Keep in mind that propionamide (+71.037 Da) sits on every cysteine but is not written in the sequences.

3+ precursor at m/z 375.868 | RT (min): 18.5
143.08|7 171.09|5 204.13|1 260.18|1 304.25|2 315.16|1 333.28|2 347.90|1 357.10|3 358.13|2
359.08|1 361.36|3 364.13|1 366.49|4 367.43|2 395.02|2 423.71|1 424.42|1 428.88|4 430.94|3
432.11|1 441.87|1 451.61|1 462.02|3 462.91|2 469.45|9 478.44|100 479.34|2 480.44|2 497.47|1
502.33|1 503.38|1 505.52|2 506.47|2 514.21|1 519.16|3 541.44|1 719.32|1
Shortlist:
- GLVHAESVEGK (99%)
PTMs: none
Formula: C48H80N14O17
Theoretical neutral mass: 1124.5826 Da
Bonds covered: 6 of 10
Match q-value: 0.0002
Precursor neutral mass: 1124.582 Da
Matched peaks: y9++ = 478.44 | y9-H2O++ = 469.45 | a2+ = 143.08 | b2+ = 171.09 | y8++ = 428.88 | b9++ = 462.02 | y5+ = 519.16 | y10+++ = 357.10 | b6++ = 304.25 | y3+ = 333.28

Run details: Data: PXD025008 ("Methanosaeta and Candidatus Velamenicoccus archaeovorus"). Experimental condition: run type: fraction series; organism: Methanosaeta and Candidatus Velamenicoccus archaeovorus (enrichment culture); material: cells; medium: methanogenic medium with limonene as carbon source; extract: 10 000 S pellet (10kS cells); fraction: gel slice 04. The proteins had been digested by trypsin. Spectra were recorded on LTQ Orbitrap Velos using CID fragmentation. Low-resolution MS/MS; allow 0.5 m/z on fragment masses.